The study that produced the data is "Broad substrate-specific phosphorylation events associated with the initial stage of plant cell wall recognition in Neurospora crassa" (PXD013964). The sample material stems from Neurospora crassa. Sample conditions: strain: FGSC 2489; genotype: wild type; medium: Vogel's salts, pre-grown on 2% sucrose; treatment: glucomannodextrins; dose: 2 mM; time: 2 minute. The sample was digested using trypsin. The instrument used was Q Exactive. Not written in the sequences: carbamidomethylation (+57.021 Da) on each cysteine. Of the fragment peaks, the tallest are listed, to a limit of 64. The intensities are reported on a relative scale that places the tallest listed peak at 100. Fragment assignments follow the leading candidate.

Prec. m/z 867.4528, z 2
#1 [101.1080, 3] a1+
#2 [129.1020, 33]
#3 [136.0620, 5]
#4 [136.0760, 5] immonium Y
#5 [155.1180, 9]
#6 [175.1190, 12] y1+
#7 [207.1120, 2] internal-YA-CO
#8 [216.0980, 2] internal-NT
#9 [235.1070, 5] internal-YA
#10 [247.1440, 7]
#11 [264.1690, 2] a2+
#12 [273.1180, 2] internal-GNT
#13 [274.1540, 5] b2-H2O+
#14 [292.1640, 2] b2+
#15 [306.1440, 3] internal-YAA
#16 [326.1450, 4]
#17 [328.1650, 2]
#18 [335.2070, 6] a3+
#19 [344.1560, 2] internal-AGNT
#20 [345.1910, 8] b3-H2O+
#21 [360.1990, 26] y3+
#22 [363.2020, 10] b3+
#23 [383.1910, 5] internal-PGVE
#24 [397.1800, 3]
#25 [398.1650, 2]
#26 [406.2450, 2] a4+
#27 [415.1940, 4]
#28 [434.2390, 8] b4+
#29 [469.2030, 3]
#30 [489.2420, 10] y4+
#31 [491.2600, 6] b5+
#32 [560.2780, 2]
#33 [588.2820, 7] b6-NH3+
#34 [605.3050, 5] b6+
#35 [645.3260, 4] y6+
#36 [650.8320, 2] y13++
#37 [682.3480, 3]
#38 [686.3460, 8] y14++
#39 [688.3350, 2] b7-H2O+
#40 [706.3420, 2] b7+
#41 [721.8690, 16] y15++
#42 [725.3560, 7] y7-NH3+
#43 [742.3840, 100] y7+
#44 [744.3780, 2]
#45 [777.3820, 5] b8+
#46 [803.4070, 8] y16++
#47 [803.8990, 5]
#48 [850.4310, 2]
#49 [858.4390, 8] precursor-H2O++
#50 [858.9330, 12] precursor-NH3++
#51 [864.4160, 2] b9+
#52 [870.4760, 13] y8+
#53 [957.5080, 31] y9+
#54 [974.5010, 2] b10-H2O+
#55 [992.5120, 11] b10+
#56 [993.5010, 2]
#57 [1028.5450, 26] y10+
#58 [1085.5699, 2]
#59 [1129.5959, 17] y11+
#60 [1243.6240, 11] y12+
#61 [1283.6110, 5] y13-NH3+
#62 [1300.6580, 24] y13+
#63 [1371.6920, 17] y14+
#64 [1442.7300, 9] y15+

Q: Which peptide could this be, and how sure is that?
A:
  KYAAGNTASKPGVEGQR, secure, 99%

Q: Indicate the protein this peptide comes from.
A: Multiprotein-bridging factor 1 (mbf-1, Q871W6), residues 48 to 64.

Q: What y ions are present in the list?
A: y1, y3, y4, y6, y7, y8, y9, y10, y11, y12, y13, y14, y15 and y16.

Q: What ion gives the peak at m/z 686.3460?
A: It is y14++ at m/z 686.3460: the last 14 residues (AGNTASKPGVEGQR), charge 2+.